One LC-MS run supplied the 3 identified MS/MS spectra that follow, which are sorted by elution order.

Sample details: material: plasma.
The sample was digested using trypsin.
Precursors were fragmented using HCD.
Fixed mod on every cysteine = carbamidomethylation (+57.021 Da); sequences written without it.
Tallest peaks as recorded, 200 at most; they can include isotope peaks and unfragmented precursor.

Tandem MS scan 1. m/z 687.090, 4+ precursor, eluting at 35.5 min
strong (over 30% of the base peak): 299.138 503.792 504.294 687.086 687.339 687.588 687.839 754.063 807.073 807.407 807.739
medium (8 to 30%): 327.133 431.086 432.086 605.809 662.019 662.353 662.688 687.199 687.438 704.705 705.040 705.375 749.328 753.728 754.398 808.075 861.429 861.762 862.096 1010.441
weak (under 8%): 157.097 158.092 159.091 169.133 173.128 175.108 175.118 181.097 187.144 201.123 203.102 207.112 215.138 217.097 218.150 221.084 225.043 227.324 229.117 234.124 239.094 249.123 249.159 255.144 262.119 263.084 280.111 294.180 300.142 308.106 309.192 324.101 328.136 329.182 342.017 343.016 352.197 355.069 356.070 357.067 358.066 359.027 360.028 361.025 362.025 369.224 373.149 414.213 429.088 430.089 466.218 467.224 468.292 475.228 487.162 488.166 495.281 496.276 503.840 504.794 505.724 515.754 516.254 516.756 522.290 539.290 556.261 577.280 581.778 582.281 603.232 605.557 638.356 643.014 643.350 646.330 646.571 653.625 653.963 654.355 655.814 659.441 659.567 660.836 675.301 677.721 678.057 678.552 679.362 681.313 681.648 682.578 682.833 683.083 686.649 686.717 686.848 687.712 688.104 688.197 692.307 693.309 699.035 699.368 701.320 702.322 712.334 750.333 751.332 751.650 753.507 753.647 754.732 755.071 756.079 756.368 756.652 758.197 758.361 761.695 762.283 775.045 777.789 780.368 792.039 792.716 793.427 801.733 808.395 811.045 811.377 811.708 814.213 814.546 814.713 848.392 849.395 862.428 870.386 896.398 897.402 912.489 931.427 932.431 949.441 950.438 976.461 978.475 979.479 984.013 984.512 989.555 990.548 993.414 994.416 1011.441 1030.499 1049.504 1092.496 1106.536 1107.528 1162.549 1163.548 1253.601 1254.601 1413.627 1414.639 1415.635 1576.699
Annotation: y1 +R 175.118; y3 +PP 369.224; y4 +V 468.292; y6 +GE 654.355; y9^2 +PVR 503.792; y16^3 643.014; y17^3 +G 662.019; y18^3 +Q 704.705; y19^3 +F 753.728; y20^3 +C 807.073; y20^4 605.557; y21^3 +Y 861.429; b2 +YY 327.133; b3 +C 487.162; b5 +FQ 762.283; b13^2 870.386; y1-17 158.092; y2-17 255.144; y3-17 352.197; y7-17 793.427; y9-17 989.555; y9-17^2 495.281; y17-17^2 984.013; a2 299.138; precursor-18^4 682.578; precursor-17^4 682.833; precursor^4 687.086; internal EV-28 201.123; internal EV 229.117; internal CF-28 280.111; internal VPP 294.180; internal CF 308.106; internal YC 324.101; internal RFDP 516.254; internal PVRGE 539.290; internal PVRGEV 638.356; a2 13C 300.142; b2 13C 328.136; b3 13C 488.166; y9^2 13C 504.294; y9^2 13C2 504.794; y20^4 13C 605.809; y16^3 13C 643.350; y17^3 13C 662.353; y17^3 13C2 662.688; precursor-17^4 13C 683.083; precursor^4 13C 687.339; precursor^4 13C2 687.588; precursor^4 13C3 687.839; y18^3 13C 705.040; y18^3 13C2 705.375; y19^3 13C 754.063; y19^3 13C2 754.398; y19^3 13C3 754.732; y20^3 13C 807.407; y20^3 13C2 807.739; y20^3 13C3 808.075; y21^3 13C 861.762; y21^3 13C2 862.096; y21^3 13C3 862.428; y17-17^2 13C 984.512
Best candidate: YYCFQGNQFLRFDPVRGEVPPR (confidence 99%)

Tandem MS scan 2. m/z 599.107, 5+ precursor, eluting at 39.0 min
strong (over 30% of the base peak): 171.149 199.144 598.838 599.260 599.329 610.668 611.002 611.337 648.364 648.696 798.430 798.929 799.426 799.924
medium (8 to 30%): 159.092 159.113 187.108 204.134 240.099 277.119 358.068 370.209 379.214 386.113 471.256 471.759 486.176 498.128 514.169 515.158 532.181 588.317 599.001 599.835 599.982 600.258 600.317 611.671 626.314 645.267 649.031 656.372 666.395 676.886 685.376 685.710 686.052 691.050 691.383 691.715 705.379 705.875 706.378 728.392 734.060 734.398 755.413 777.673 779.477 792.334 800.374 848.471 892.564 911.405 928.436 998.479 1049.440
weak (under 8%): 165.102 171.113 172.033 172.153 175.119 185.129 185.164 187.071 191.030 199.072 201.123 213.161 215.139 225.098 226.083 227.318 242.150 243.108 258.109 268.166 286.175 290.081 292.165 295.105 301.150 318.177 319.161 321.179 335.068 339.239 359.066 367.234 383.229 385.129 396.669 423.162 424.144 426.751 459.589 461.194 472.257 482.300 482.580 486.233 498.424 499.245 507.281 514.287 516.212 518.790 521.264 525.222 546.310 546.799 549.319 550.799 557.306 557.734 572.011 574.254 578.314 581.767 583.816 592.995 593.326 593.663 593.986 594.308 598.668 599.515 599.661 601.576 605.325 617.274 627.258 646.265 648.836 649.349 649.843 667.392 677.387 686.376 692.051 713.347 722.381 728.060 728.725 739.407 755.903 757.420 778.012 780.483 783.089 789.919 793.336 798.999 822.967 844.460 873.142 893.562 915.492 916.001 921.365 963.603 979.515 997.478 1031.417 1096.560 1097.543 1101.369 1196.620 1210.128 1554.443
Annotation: y5 666.395; y6 +L 779.477; y7 +L 892.564; y8 +A 963.603; y8^2 482.300; y11^2 +FQN 676.886; y15^2 915.492; y15^3 610.668; y16^3 +L 648.364; y17^3 +Q 691.050; y18^3 +E 734.060; y19^3 +F 783.089; b2 +QN 243.108; b4 +CE 532.181; b5 +L 645.267; b6 +F 792.334; b7 +E 921.365; b8 +Q 1049.440; y4-18 549.319; b2-18 225.098; b2-17 226.083; b3-18 385.129; b3-17 386.113; b4-18 514.169; b4-17 515.158; b5-18 627.258; b8-18 1031.417; a5 617.274; y15^3 13C 611.002; y15^3 13C2 611.337; y15^3 13C3 611.671; b5 13C 646.265; y16^3 13C 648.696; y16^3 13C2 649.031; y11^2 13C 677.387; y17^3 13C 691.383; y17^3 13C2 691.715; y17^3 13C3 692.051; y18^3 13C 734.398; y6 13C 780.483; b6 13C 793.336; y7 13C 893.562; y15^2 13C 916.001
Best candidate: QNCELFEQLGEYKFQNALLVRYTK (confidence 90%)

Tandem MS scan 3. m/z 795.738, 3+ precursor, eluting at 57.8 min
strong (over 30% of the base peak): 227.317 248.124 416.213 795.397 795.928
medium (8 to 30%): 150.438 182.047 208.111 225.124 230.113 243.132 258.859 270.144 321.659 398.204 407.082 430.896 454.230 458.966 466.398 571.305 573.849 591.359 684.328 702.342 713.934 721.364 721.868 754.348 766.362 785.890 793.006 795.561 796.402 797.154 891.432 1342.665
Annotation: y2 +TQ 248.124; y4 +PA 416.213; y7 +GTQ 702.342; b3 +AGT 230.113; b6 +ELV 571.305; b12 1342.665; y4-18 398.204; y7-18 684.328; b5-18 454.230; internal EL-18 225.124; internal EL 243.132; internal PAT 270.144
Best candidate: AGTELVNFLSYFVELGTQPATQ (confidence 90%)